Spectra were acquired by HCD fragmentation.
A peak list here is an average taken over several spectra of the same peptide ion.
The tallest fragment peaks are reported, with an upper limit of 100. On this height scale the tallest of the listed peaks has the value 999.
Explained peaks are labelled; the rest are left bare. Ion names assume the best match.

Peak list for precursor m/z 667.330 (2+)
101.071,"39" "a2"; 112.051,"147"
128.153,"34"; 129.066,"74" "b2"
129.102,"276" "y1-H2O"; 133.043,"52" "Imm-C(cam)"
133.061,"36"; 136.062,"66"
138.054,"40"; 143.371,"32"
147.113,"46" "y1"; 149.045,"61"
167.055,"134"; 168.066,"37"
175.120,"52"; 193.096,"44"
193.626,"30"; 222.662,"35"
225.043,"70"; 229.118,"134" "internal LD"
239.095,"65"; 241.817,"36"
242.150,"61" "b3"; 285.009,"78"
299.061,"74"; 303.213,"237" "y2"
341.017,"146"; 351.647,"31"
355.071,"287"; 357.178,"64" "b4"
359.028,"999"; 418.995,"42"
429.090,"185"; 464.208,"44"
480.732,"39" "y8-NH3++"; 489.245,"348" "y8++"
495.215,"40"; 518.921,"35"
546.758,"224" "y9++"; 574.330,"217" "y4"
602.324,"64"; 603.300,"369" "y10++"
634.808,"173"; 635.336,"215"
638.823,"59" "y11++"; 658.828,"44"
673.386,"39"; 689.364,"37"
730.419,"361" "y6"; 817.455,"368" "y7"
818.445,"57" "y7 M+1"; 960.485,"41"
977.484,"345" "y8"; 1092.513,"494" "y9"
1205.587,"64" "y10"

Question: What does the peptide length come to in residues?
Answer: Residue count: 12.

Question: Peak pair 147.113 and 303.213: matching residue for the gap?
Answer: Difference 156.100, in line with arginine (R) (residue mass 156.101).

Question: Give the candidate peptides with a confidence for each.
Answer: GALDC[+57.0215]SGVK[+27.9949]DRK (prob. 0.99)

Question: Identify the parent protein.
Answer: Small ribosomal subunit protein uS12 (rpsL, P0A7S3), residues 100 to 111.